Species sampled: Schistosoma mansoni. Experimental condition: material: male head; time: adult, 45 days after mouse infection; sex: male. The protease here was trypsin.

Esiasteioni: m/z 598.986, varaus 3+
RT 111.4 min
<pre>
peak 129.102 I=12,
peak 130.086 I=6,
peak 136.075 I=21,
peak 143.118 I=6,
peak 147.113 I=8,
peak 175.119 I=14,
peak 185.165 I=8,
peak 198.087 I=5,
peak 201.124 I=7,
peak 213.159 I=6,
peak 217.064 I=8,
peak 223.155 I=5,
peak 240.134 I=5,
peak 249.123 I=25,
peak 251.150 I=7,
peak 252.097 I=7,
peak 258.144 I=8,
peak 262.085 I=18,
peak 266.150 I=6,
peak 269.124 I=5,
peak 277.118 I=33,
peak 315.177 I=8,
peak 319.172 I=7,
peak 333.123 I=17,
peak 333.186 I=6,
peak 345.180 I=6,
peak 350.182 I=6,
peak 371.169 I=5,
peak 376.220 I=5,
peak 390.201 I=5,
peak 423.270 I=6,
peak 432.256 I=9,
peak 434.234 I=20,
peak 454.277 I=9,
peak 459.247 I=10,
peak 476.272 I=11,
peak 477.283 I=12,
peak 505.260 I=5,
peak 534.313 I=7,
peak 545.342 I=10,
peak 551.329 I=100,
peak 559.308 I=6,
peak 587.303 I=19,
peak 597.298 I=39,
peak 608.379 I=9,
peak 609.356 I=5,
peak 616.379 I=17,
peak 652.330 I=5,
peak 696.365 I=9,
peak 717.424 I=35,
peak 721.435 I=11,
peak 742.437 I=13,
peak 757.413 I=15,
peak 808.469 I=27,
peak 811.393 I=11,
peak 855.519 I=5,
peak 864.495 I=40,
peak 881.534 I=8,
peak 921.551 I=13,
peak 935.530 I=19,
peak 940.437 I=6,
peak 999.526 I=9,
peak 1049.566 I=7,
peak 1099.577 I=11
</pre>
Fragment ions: y5 (597.298) | Y immonium (136.075) | y4 (434.234) | y1 (175.119) | b7 (742.437) | b10 (1099.577) | y7 (811.393) | y6 (696.365) | y3-H2O (315.177) | y8 (940.437) | y3 (333.186) | b8 (855.519)
Match: KLLQMAGIEDVYTSAR
Probability correct: 0.99
Modified residues: none
Chemical formula: C78H131N21O25S
Calculated monoisotopic mass: 1793.9346 Da
Explained intensity: 20%
Cleavages seen: 8 of 15
Protein match: Small ribosomal subunit protein uS5 (G4VH46)
Position in protein: 193-208
Species: Schistosoma mansoni
Precursor neutral mass: 1793.936 Da
Probable second peptide in the scan: HLAHQLGLEFFEASAK/3 at m/z 599.98, with y1 (147.113) | b2 (251.150) | y4 (376.220) | b4 (459.247) | y5 (505.260) | b5 (587.303) | y6 (652.330) | b7 (757.413)